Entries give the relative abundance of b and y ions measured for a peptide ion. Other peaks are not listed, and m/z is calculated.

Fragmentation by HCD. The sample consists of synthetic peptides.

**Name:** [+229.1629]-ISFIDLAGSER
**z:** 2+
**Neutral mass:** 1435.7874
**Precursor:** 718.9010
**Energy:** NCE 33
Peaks
175.119, 5098 y1; 304.162, 300 y2
343.254, 5801 b1; 391.194, 300 y3
430.286, 2000 b2; 448.215, 600 y4
519.252, 700 y5; 577.355, 1700 b3
632.336, 10000 y6; 690.439, 1200 b4
747.363, 900 y7; 805.466, 7002 b5
860.447, 600 y8; 918.550, 1000 b6
989.587, 900 b7; 1007.516, 600 y9
1046.608, 400 b8; 1094.548, 2800 y10
1133.640, 200 b9; 1262.683, 600 b10

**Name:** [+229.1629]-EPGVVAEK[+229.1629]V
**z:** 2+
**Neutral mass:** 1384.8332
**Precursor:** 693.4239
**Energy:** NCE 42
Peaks
359.213, 10000 b1; 456.266, 500 b2
475.344, 3000 y2; 513.287, 1700 b3
604.387, 1700 y3; 612.355, 2000 b4
675.424, 3501 y4; 711.424, 1100 b5
774.492, 2100 y5; 782.461, 600 b6
911.504, 600 b7; 930.582, 800 y7
1027.635, 3701 y8

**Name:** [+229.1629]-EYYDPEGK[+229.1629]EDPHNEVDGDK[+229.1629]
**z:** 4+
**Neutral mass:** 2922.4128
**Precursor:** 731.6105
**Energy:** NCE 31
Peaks
359.213, 200 b1; 376.276, 500 y1
522.276, 100 b2; 548.324, 900 y3
571.786, 800 y8++; 620.312, 5400 y9++
640.312, 300 b12+++; 663.351, 1300 y4
678.327, 400 b13+++; 685.339, 100 b3
708.692, 1200 y15+++; 721.341, 600 b14+++
754.364, 300 b15+++; 762.419, 800 y5
785.396, 100 b9++; 792.706, 200 b16+++
800.366, 2600 b4; 842.909, 10000 b10++
891.462, 600 y6; 959.965, 200 b12++
1005.505, 1100 y7; 1026.462, 100 b6

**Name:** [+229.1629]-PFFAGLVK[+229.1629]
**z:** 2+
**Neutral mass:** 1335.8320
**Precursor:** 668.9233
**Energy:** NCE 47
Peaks
376.276, 10000 y1; 474.291, 7700 b2
475.344, 2800 y2; 588.428, 1100 y3
621.360, 5400 b3; 645.450, 3101 y4
692.397, 3201 b4; 716.487, 2400 y5
749.418, 5698 b5; 862.502, 2200 b6

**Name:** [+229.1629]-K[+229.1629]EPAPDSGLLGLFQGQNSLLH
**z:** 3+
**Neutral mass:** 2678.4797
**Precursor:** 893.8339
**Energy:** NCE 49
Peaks
156.077, 10000 y1; 269.161, 1899 y2
294.218, 600 b1++; 358.739, 2300 b2++
382.245, 200 y3; 407.265, 1500 b3++
442.784, 3301 b4++; 491.310, 200 b5++
548.824, 5698 b6++; 587.428, 2500 b1
592.340, 2100 b7++; 620.851, 7402 b8++
677.393, 3101 b9++; 716.471, 2300 b2
733.935, 700 b10++; 762.445, 1500 b11++
813.523, 500 b3; 884.561, 900 b4
1096.640, 500 b6; 1183.672, 100 b7
1240.694, 400 b8; 1353.778, 200 b9

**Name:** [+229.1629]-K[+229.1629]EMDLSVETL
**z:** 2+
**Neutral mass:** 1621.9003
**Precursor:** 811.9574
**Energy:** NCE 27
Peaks
132.102, 400 y1; 233.150, 1300 y2
362.192, 400 y3; 538.315, 1000 b5++
581.831, 2800 b6++; 587.428, 100 b1
631.365, 4099 b7++; 661.377, 100 y6
695.886, 10000 b8++; 716.471, 100 b2
746.410, 6001 b9++; 962.538, 300 b4
1075.622, 200 b5; 1162.654, 200 b6
1261.723, 300 b7; 1390.765, 200 b8

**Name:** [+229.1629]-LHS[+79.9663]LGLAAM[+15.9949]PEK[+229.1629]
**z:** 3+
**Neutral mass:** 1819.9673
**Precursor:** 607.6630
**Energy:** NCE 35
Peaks
301.689, 2100 y3++; 324.159, 300 b3++
343.254, 600 b1; 375.207, 400 y4++
376.276, 3101 y1; 380.701, 400 b4++
409.212, 4800 b5++; 465.754, 3000 b6++
480.313, 500 b2; 501.273, 3501 b7++
505.318, 1300 y2; 536.791, 900 b8++
602.371, 10000 y3; 610.309, 100 b9++
749.406, 500 y4; 817.417, 400 b5
820.444, 300 y5; 891.481, 200 y6
930.501, 200 b6; 1001.538, 100 b7
1061.586, 100 y8; 1072.575, 100 b8

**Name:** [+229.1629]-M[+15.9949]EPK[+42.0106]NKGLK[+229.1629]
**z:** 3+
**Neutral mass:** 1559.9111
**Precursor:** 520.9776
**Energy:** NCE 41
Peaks
337.742, 700 y4++; 376.276, 6001 y1
377.206, 700 b1; 489.360, 3301 y2
506.248, 2000 b2; 528.342, 1000 y7++
546.381, 10000 y3; 603.301, 300 b3
674.476, 1500 y4; 773.406, 500 b4
788.519, 1000 y5; 887.449, 200 b5

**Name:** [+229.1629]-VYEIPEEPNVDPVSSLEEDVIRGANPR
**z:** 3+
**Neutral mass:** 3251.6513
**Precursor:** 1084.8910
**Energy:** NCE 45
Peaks
175.119, 1100 y1; 272.172, 1100 y2
329.239, 4399 b1; 335.691, 200 y6++
386.215, 200 y3; 441.767, 1400 y8++
457.252, 300 y4; 492.302, 3301 b2
499.281, 300 y9++; 514.273, 1500 y5
563.802, 300 y10++; 621.345, 10000 b3
728.381, 200 y13++; 734.429, 3201 b4
771.897, 300 y14++; 783.458, 100 y7
831.481, 100 b5; 869.958, 2100 y16++
882.527, 600 y8; 960.524, 600 b6
997.554, 100 y9; 1089.567, 600 b7
1126.596, 100 y10; 1255.639, 200 y11

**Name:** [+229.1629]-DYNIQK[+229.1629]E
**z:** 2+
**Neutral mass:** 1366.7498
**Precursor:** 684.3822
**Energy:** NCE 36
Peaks
345.197, 10000 b1; 505.318, 5601 y2
508.260, 3501 b2; 610.856, 5898 b6++
622.303, 8999 b3; 633.377, 5898 y3
735.387, 5698 b4; 746.461, 2600 y4
860.504, 2700 y5; 863.446, 4600 b5
1023.567, 3999 y6

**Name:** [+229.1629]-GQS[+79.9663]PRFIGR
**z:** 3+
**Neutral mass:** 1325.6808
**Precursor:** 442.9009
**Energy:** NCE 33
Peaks
175.119, 400 y1; 232.140, 200 y2
287.192, 300 b1; 345.224, 300 y3
373.227, 10000 y6++; 415.250, 300 b2
418.205, 200 b5++; 492.293, 700 y4

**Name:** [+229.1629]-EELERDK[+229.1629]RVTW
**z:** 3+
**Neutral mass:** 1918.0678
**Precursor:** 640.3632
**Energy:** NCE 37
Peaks
205.097, 1714 y1; 306.145, 857 y2
359.213, 2856 b1; 443.745, 2000 b5++
459.790, 9429 y5++; 488.255, 6855 b2
501.259, 9712 b6++; 517.303, 5142 y6++
561.314, 571 y4; 595.354, 3142 y7++
601.339, 4285 b3; 679.888, 1143 b7++
716.417, 2571 y9++; 730.382, 5142 b4
757.938, 857 b8++; 780.938, 5142 y10++
886.483, 2000 b5; 918.572, 10000 y5
1001.510, 5430 b6

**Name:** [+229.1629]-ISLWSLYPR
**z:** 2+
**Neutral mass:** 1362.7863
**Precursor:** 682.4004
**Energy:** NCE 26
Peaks
175.119, 2000 y1; 272.172, 2900 y2
343.254, 7998 b1; 430.286, 2200 b2
435.235, 1300 y3; 543.370, 2500 b3
548.319, 600 y4; 635.351, 1899 y5
729.450, 2100 b4; 816.482, 2300 b5
821.430, 3501 y6; 929.566, 5200 b6
934.515, 1500 y7; 1021.547, 10000 y8
1092.629, 7100 b7; 1189.682, 600 b8